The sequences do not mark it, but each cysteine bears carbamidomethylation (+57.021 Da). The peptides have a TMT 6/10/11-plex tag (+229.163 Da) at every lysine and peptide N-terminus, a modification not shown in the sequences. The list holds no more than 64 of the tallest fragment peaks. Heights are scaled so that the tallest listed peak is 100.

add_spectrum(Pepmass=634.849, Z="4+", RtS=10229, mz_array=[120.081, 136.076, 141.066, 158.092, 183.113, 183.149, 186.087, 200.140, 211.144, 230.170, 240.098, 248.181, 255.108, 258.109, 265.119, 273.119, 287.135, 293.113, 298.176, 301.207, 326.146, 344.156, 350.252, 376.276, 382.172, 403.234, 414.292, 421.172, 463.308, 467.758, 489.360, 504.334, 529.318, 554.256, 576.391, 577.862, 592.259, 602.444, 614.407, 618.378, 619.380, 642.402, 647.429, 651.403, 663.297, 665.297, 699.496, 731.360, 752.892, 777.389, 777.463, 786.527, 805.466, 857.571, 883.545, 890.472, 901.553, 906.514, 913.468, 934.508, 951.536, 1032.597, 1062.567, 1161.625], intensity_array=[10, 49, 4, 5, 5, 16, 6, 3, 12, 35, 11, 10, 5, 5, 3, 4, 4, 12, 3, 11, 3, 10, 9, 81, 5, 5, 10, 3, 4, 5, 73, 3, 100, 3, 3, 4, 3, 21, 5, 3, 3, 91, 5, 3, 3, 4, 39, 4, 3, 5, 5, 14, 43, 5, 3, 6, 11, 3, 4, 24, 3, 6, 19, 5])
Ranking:
1. AIDIYEQVGTNAMDSPLLK: near certain
Elemental formula: C107[13C]8H188N24[15N]2O35S
Monoisotopic mass: 2535.3660 Da
Bond coverage: 15 of 18
Measured neutral mass: 2535.367 Da
Labelled peaks: 376.276 (y(1) +K); 489.360 (y(2) +L); 602.444 (y(3) +L); 699.496 (y(4) +P); 350.252 (y(4)++); 786.527 (y(5) +S); 901.553 (y(6) +D); 1032.597 (y(7) +M); 301.207 (b(1) +A); 414.292 (b(2) +I); 529.318 (b(3) +D); 642.402 (b(4) +I); 805.466 (b(5) +Y); 934.508 (b(6) +E); 1062.567 (b(7) +Q); 1161.625 (b(8) +V); 883.545 (y(6)-H2O); 614.407 (a(4)); 906.514 (a(6)); 158.092 (NA-CO internal); 183.149 (PL-CO internal); 186.087 (NA internal); 211.144 (PL internal); 240.098 (EQ-H2O internal); 255.108 (GTN-H2O internal); 258.109 (EQ internal); 265.119 (YE-CO internal); 273.119 (GTN internal); 287.135 (TNA internal); 293.113 (YE internal); 298.176 (SPL internal); 344.156 (GTNA internal); 421.172 (YEQ internal); 136.076 (imm(Y)); 230.170 (cleaved tag)

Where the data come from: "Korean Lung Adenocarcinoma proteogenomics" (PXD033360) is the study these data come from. The sample analysed here came from Homo sapiens. Sample details: material: lung tissue; clinical group: never-smoker lung adenocarcinoma without EGFR or ALK alteration; extract: tryptic peptides, high-pH reversed-phase fraction, global proteome; fraction: 19. Cleaved with trypsin. Instrument used: Q Exactive. Fragmentation used: HCD.